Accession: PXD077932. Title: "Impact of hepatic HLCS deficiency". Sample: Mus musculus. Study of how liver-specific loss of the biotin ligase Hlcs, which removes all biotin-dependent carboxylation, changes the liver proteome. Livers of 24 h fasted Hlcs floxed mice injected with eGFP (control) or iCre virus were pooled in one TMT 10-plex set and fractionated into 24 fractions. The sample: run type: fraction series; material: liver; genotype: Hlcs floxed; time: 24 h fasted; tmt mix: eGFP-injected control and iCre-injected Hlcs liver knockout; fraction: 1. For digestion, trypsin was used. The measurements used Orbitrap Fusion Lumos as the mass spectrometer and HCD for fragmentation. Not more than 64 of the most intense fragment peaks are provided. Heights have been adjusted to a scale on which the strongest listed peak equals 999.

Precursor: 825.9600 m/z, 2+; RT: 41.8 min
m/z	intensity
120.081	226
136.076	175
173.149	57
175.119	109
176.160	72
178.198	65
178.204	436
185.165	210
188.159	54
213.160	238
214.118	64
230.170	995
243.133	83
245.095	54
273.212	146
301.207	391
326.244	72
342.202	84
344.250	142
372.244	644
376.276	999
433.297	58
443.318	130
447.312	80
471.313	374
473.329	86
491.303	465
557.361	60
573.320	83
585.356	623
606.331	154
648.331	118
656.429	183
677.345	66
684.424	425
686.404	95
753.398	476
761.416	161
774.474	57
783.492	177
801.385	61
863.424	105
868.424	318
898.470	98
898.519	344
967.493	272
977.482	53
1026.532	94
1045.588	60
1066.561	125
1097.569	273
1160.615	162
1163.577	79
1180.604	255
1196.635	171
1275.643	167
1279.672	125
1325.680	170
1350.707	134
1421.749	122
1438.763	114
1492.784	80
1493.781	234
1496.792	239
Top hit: [+229.1629]-AAVNVVDFDDK[+229.1629], 0.99
Molecular formula: C68[13C]8H121N15[15N]2O23; Calculated mass: 1649.9030 Da; Precursor mass error: +1.5 ppm; Backbone bonds with an ion: 10 of 10; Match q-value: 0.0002; Order not fixed by the main ion series: none
Peak annotations:
376.276: y1 +K[+229.1629]
491.303: y2 +D
606.331: y3 +D
753.398: y4 +F
868.424: y5 +D
967.493: y6 +V
1066.561: y7 +V
1180.604: y8 +N
1279.672: y9 +V
1350.707: y10 +A
301.207: b1 +[+229.1629]-A
372.244: b2 +A
471.313: b3 +V
585.356: b4 +N
684.424: b5 +V
783.492: b6 +V
898.519: b7 +D
1045.588: b8 +F
1160.615: b9 +D
1275.643: b10 +D
1163.577: y8-NH3
273.212: a1
344.250: a2
443.318: a3
557.361: a4
656.429: a5
214.118: int. VN
120.081: imm. F
230.170: intact tag